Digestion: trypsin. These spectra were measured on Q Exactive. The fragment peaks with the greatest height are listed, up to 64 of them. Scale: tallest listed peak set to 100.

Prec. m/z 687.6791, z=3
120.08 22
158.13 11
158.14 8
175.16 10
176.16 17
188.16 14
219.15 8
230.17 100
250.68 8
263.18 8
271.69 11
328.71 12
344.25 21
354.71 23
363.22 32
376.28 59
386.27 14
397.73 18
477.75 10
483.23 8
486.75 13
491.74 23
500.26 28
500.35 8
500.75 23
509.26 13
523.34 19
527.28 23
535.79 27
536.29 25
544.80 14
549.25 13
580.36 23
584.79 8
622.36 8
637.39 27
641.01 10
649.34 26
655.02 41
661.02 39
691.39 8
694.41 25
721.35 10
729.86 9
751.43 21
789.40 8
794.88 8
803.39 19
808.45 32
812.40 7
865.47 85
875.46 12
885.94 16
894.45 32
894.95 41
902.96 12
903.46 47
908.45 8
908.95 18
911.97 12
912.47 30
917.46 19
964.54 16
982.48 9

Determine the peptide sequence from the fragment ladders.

The 3+ precursor at m/z 687.6791 corresponds to a neutral mass of 2060.015 Da.

y series (read from the C-terminus; start 19.018, water plus a proton):
y1 376.28: +357.26 = K(+229.16)
y2 523.34: +147.06 = F
y3 580.36: +57.02 = G
y4 637.39: +57.03 = G
y5 694.41: +57.02 = G
y6 751.43: +57.02 = G
y7 808.45: +57.02 = G
y8 865.47: +57.02 = G
y9 964.54: +99.07 = V
Step from the final y ion to the whole peptide (MH+): 1096.48 = an unresolved gap

Combined: [1096.48 Da]VGGGGGGFK[TMT6plex]. These steps give only the mass of each gap.

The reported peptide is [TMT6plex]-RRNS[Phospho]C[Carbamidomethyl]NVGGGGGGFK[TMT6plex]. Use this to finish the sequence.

The gap of 1096.48 is [TMT6plex]-RRNS[Phospho]C[Carbamidomethyl]N, calculated 1096.480.
The whole peptide comes to 2060.014 Da, against 2060.015 measured.

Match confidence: 0.99
Identified fragments: [(230.17, "whole tag"), (865.47, "y8"), (376.28, "y1"), (655.02, "precursor-H3PO4+++"), (808.45, "y7"), (363.22, "b4-H3PO4++"), (500.26, "b6-H3PO4++"), (637.39, "y4"), (694.41, "y5"), (580.36, "y3"), (120.08, "F immonium"), (751.43, "y6"), (523.34, "y2"), (964.54, "y9"), (386.27, "b1"), (549.25, "b6++"), (328.71, "b3++"), (271.69, "b2++"), (263.18, "b2-NH3++"), (789.40, "y14-H3PO4++")]